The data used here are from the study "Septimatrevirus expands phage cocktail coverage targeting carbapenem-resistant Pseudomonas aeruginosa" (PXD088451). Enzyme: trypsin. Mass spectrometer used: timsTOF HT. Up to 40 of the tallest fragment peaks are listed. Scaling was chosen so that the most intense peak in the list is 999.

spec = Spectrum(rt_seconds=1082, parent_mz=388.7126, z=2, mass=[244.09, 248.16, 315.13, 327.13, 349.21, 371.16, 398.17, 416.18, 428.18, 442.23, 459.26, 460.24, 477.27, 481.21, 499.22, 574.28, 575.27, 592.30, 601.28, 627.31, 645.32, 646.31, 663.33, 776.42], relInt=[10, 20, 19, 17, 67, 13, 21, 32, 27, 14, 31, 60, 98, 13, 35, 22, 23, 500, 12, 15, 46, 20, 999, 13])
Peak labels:
* 244.09 = DQ internal
* 248.16 = y2+
* 315.13 = ADQ internal
* 349.21 = y3+
* 416.18 = ADQT internal
* 459.26 = y4-H2O+
* 460.24 = y4-NH3+
* 477.27 = y4+
* 574.28 = y5-H2O+
* 575.27 = y5-NH3+
* 592.30 = y5+
* 645.32 = y6-H2O+
* 646.31 = y6-NH3+
* 663.33 = y6+
* 776.42 = precursor+
Best hit: LADQTTK
Probability correct: 99%
Next best: -
Precursor mass error: +3.9 ppm | Explained intensity: 92% | Cleavages seen: 5 of 6 | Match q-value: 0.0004 | Order not fixed by the main ion series: T6-K7